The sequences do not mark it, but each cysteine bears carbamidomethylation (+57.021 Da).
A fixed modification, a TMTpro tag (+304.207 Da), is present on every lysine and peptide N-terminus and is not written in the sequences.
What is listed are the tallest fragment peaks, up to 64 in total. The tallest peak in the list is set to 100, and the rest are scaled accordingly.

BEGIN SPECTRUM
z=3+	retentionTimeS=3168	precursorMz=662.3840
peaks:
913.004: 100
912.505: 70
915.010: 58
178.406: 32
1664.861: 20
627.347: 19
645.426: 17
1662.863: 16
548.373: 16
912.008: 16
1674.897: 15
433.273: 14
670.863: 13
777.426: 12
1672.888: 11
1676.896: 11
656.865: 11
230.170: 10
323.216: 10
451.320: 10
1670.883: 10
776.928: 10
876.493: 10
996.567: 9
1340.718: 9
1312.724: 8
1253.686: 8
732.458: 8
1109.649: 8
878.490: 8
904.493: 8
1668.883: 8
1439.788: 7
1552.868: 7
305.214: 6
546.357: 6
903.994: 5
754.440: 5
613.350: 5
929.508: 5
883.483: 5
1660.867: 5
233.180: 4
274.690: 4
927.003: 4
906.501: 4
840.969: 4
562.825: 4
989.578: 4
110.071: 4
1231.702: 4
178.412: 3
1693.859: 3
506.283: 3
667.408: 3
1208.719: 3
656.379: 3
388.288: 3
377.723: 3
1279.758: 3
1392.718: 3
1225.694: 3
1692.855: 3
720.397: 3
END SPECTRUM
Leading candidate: QICAVILESPPK plus a sodium ion in place of a proton (+21.982 Da), site not determined, fairly confident
Protein match: Poly(rC)-binding protein 4 (PCBP4, P57723)
Residues: 165-176
Fragment matches: 274.690 = y(2)++ | 305.214 = cleaved tag | 323.216 = y(3)++ | 433.273 = b(1) | 451.320 = y(1) | 546.357 = b(2) | 548.373 = y(2) | 645.426 = y(3) | 656.379 = prec-H2O+++ | 720.397 = y(10)++ | 732.458 = y(4) | 777.426 = b(4) | 876.493 = b(5) | 883.483 = y(5) | 989.578 = b(6) | 996.567 = y(6) | 1109.649 = y(7) | 1208.719 = y(8) | 1225.694 = a(8) | 1253.686 = b(8) | 1279.758 = y(9) | 1312.724 = a(9) | 1340.718 = b(9) | 1439.788 = y(10) | 1552.868 = y(11)

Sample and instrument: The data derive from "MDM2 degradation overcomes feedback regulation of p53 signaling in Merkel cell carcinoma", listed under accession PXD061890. Sample from Homo sapiens. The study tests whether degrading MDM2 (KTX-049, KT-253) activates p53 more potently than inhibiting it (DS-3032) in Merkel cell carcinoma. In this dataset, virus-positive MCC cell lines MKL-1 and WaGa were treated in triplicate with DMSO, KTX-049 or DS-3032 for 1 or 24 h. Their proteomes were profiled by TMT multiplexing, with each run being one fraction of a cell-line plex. The protein sample was treated with trypsin for digestion. Fragmentation was carried out by HCD, with Orbitrap Fusion Lumos as the instrument.